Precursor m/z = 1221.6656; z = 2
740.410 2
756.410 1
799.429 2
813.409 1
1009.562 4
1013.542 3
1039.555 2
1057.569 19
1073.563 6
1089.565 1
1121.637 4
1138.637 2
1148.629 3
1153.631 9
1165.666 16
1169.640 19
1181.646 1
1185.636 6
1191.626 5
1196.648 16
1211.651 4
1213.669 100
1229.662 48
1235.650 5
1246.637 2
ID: unidentified

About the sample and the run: The sample was prepared from Saccharomyces cerevisiae. Conditions of this sample: material: cell lysate; extract: GFP-Trap immunoprecipitate. Cleavage enzyme: trypsin. What were the spectra measured on? Q Exactive HF. Peaks come from MaxQuant's processed lists, in which most multiply charged fragments are given as 1+.